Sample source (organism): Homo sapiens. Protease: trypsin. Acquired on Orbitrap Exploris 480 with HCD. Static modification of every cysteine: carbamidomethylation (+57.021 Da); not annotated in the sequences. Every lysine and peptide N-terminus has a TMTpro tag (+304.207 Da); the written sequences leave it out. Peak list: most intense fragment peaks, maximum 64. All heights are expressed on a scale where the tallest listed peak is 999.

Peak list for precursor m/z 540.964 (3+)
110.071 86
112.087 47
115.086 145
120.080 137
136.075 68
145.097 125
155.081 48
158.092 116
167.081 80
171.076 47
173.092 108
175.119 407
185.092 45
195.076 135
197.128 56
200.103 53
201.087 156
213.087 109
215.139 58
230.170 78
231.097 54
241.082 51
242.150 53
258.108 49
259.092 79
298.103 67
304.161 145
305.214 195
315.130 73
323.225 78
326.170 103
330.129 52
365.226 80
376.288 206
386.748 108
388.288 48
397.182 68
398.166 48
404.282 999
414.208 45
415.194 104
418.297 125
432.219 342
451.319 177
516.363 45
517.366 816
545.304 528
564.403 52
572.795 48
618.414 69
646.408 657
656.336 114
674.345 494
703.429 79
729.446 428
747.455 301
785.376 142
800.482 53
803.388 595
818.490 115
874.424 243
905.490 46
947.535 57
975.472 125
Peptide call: VLETAEEIQER
ID confidence: 0.99
Modifications: only the fixed ones
Molecular formula: C63[13C]7H118N16[15N]2O25
Bonds covered: 10 of 10
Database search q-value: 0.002
Source protein: Spectrin alpha chain, erythrocytic 1 (SPTA1, P02549)
Residues: 17-27
Species: Homo sapiens
Observed mass: 1619.870 Da
Fragment ions: [(175.119, "y1"), (304.161, "y2"), (432.219, "y3"), (545.304, "y4"), (674.345, "y5"), (803.388, "y6"), (874.424, "y7"), (975.472, "y8"), (404.282, "b1"), (517.366, "b2"), (646.408, "b3"), (747.455, "b4"), (818.490, "b5"), (947.535, "b6"), (158.092, "y1-NH3"), (414.208, "y3-H2O"), (415.194, "y3-NH3"), (656.336, "y5-H2O"), (785.376, "y6-H2O"), (729.446, "b4-H2O"), (800.482, "b5-H2O"), (376.288, "a1"), (618.414, "a3"), (145.097, "int TA-CO"), (155.081, "int TA-H2O"), (173.092, "int TA"), (201.087, "int AE"), (213.087, "int ET-H2O"), (231.097, "int ET"), (241.082, "int EE-H2O"), (242.150, "int IQ"), (258.108, "int QE"), (259.092, "int EE"), (330.129, "int AEE"), (112.087, "imm(R-NH3)"), (305.214, "cleaved tag")]